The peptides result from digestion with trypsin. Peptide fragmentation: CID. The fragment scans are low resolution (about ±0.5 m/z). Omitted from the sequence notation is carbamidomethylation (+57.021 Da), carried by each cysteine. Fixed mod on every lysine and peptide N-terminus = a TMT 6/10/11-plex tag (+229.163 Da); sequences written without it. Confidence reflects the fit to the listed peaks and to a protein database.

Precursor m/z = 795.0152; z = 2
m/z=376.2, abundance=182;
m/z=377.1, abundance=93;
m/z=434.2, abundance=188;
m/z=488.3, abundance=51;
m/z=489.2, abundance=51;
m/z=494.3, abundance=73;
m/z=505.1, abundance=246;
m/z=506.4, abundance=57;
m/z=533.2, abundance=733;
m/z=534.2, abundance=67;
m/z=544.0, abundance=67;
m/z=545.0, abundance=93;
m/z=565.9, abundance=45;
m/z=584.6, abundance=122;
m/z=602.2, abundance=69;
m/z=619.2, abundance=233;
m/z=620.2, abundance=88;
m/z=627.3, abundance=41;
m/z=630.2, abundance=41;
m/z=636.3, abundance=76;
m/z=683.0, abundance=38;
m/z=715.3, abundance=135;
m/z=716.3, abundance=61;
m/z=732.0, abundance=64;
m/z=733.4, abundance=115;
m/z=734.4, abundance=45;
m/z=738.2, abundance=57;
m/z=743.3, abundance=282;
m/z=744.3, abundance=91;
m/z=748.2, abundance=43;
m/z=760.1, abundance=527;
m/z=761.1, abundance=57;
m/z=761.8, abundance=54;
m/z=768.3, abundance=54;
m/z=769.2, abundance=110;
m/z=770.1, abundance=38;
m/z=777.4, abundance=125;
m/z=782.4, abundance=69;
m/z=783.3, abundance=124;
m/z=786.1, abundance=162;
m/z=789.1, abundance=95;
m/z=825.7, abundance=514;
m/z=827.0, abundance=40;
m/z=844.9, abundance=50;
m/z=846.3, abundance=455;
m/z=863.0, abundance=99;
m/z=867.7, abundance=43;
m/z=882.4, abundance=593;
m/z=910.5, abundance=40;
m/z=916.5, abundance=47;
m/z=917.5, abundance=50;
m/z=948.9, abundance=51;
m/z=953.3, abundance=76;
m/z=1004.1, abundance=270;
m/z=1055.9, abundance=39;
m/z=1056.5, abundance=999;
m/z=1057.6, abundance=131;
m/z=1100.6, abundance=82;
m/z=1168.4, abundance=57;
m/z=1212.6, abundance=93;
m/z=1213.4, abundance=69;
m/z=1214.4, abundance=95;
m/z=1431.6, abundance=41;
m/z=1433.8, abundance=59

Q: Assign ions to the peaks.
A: 376.2 = y_1, 377.1 = b_1, 434.2 = b_2, 489.2 = y_2, 505.1 = a_3, 533.2 = b_3, 534.2 = b_3 isotope, 602.2 = a_4, 619.2 = y_3-17, 620.2 = y_3-17 isotope, 630.2 = b_4, 636.3 = y_3, 715.3 = a_5, 743.3 = b_5, 744.3 = b_5 isotope, 786.1 = p-18(2+), 846.3 = y_5, 953.3 = b_7, 1056.5 = y_7, 1057.6 = y_7 isotope, 1100.6 = b_8, 1212.6 = y_9

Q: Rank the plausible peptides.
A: FGVPIPIFIK - 0.99

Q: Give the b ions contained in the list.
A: b1, b2, b3, b4, b5, b7 and b8.

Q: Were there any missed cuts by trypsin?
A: Missed sites: 0.

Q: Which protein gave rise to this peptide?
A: Protein turtle homolog B (Igsf9b, E9PZ19), residues 65 to 74.